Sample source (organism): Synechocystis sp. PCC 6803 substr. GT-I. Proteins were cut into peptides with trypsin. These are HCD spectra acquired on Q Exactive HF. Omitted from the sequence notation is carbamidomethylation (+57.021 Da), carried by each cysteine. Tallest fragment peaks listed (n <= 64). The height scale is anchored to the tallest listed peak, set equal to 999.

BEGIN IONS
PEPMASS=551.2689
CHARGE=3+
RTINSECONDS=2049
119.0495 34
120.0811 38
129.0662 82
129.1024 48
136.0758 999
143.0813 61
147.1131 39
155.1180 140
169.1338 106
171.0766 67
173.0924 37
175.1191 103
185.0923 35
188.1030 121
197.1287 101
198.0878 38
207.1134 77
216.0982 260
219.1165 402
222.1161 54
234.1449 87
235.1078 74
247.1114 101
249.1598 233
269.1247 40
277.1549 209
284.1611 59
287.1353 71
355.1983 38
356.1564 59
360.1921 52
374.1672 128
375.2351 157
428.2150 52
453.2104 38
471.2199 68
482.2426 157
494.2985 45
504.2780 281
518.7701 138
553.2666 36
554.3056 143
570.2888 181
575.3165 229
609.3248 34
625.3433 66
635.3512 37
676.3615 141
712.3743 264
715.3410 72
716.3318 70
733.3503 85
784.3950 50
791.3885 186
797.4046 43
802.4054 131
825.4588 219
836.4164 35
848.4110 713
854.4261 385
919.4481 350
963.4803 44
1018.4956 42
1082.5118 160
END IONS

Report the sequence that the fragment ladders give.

The precursor ion at m/z 551.2689 carries charge 3+, so its neutral mass is 1650.785 Da.

Here is the y series, read from the C-terminus and starting from water plus a proton (19.018):
y1 175.1191: +156.1013 = R
y3 375.2351: +200.1160 = a gap that could be L/I + S, or T + V
y4 504.2780: +129.0429 = E
y5 575.3165: +71.0385 = A
y6 676.3615: +101.0450 = T
y7 791.3885: +115.0270 = perhaps D
y8 848.4110: +57.0225 = G
y9 919.4481: +71.0371 = A
y10 1082.5118: +163.0637 = Y
Gap between the last y ion and the whole peptide (MH+): 569.28 = residues not identified by this step

b series from the N-terminal end, starting value H+ (1.007):
b2 216.0982: +215.0909 = a gap that could be N + T, or Q + S
b3 287.1353: +71.0371 = A
b4 374.1672: +87.0319 = S
b5 471.2199: +97.0527 = P
b6 570.2888: +99.0689 = V
b7 733.3503: +163.0615 = Y

Combined: [gap 215.0909]ASPVYAG[gap 115.0270]TAE[gap 200.1160]R. These steps give only the mass of each gap.

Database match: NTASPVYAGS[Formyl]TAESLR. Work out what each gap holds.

215.0909 = NT (calculated 215.091)
115.0270 = S[Formyl] (calculated 115.027)
200.1160 = SL (calculated 200.116)
Its calculated mass is 1650.785 Da, and the precursor gives 1650.785.

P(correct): 90%
Annotated peaks:
ion	m/z
y(1) +R	175.1191
y(3) +SL	375.2351
y(4) +E	504.2780
y(5) +A	575.3165
y(6) +T	676.3615
y(7) +S[Formyl]	791.3885
y(8) +G	848.4110
y(9) +A	919.4481
y(10) +Y	1082.5118
b(2) +NT	216.0982
b(3) +A	287.1353
b(4) +S	374.1672
b(5) +P	471.2199
b(6) +V	570.2888
b(7) +Y	733.3503
b(2)-H2O	198.0878
b(3)-H2O	269.1247
b(4)-H2O	356.1564
b(5)-H2O	453.2104
b(6)-NH3	553.2666
b(7)-H2O	715.3410
b(7)-NH3	716.3318
a(2)	188.1030
int(AG)	129.0662
int(PV-CO)	169.1338
int(TA)	173.0924
int(SP)	185.0923
int(PV)	197.1287
int(YA-CO)	207.1134
int(YA)	235.1078
int(SPV)	284.1611
int(ASPV)	355.1983
int(PVY)	360.1921
imm(Y)	136.0758